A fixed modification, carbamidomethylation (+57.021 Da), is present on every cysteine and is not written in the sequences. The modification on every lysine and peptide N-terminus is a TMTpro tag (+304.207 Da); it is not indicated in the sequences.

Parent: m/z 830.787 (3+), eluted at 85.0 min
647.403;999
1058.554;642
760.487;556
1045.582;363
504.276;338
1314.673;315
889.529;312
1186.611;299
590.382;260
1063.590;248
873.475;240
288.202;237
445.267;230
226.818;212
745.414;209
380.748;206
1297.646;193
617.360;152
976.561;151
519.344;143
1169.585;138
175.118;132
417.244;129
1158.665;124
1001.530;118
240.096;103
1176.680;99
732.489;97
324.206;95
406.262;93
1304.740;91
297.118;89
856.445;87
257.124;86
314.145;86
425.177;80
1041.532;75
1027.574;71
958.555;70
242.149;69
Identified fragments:
* 175.118 = y1
* 288.202 = y2
* 417.244 = y3
* 504.276 = y4
* 617.360 = y5
* 745.414 = y6
* 873.475 = y7
* 1001.530 = y8
* 1058.554 = y9
* 1186.611 = y10
* 1314.673 = y11
* 406.262 = b1
* 519.344 = b2
* 590.382 = b3
* 647.403 = b4
* 760.487 = b5
* 889.529 = b6
* 976.561 = b7
* 1063.590 = b8
* 1176.680 = b9
* 1304.740 = b10
* 856.445 = y7-NH3
* 1041.532 = y9-NH3
* 1169.585 = y10-NH3
* 1297.646 = y11-NH3
* 958.555 = b7-H2O
* 1045.582 = b8-H2O
* 1158.665 = b9-H2O
* 732.489 = a5
* 242.149 = internal IQ
* 257.124 = internal QQ
* 314.145 = internal QQG
Best match: TLAGLESSIQQGQQQLSELR
How sure: likely
Other candidates: TIAGLESSIQQGQQQLSELR [unlikely]
These differ only by I and L, which have the same mass.

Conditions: Proteolytic enzyme: trypsin. The spectra were recorded on Orbitrap Fusion Lumos.